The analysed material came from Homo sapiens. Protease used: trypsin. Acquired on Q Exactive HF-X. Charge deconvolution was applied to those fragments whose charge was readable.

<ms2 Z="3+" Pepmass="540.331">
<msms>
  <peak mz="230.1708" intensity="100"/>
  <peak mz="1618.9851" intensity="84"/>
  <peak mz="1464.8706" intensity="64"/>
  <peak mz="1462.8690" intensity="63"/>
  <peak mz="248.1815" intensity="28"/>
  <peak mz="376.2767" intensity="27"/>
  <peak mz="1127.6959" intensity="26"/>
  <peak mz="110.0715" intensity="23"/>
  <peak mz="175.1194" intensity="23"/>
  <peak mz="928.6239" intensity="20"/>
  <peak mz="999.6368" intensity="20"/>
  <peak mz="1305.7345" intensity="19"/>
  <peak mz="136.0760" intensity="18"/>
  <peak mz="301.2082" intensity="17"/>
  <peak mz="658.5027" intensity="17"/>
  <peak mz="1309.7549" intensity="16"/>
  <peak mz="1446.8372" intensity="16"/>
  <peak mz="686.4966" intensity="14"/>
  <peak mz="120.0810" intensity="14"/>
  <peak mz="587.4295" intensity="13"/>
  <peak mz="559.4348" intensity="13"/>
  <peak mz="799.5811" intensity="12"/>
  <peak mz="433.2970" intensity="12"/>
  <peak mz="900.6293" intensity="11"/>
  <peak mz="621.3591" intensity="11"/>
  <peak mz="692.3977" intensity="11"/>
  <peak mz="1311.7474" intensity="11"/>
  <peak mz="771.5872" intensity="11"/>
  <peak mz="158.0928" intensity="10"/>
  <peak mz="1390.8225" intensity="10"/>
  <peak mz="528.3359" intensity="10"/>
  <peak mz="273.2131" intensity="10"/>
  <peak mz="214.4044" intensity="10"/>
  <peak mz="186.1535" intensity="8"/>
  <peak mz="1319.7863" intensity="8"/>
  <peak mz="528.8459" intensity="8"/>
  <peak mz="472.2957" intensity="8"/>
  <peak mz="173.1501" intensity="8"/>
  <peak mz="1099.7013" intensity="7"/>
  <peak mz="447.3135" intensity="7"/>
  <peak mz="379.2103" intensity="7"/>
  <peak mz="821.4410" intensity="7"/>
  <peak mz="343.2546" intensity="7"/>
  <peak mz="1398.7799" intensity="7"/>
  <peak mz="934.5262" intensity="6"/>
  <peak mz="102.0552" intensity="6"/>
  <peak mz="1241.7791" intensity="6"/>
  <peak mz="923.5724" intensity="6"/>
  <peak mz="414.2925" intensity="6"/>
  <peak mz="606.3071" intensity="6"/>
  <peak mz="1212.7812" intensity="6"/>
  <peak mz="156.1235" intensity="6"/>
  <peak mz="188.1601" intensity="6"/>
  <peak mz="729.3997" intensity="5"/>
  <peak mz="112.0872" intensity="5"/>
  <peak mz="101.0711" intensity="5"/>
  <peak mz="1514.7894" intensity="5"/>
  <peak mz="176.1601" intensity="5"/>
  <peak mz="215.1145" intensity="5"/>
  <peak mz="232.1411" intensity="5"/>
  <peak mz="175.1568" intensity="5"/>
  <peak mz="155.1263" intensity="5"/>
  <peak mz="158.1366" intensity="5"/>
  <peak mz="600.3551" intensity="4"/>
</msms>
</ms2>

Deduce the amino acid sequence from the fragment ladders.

In neutral form, the 3+ precursor at m/z 540.331 has a mass of 1617.971 Da.

y series, read from the C-terminus, starting from water plus a proton (19.018):
y1 175.1194: +156.1016 = R
y2 232.1411: +57.0217 = G
y3 379.2103: +147.0692 = F
Mass difference, last y ion to MH+: 1239.77 = a gap, left open

b series (read from the N-terminus; start 1.007, a proton):
b1 301.2082: +300.2009 = A with the terminal +229.16
b2 414.2925: +113.0843 = L/I
b3 528.3359: +114.0434 = N
b5 999.6368: +471.3009 = perhaps K(+229.16) + N (order unknown)
b6 1127.6959: +128.0591 = Q

Across the two ladders, b 1127.6959 to the complement of y 379.2103: 113.08 = L/I

Together the steps give (tmt)-ALN[471.3009]QLFGR, with each open stretch written as its mass. L = Leu or Ile.

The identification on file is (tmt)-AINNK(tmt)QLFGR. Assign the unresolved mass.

Gap 471.3009 -> NK(tmt) (471.301)
Whole peptide: calculated 1617.972 Da, measured 1617.971.

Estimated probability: 99%
Annotation:
tag ion 230.1708
p+ 1618.9851
b6+ 1127.6959
y1+ 175.1194
b5+ 999.6368
b1+ 301.2082
Imm-F 120.0810
y1-NH3+ 158.0928
b3+ 528.3359
a1+ 273.2131
a6+ 1099.7013
y3+ 379.2103
b2+ 414.2925
Imm-R-NH3 112.0872
Imm-Q 101.0711
y2-NH3+ 215.1145
y2+ 232.1411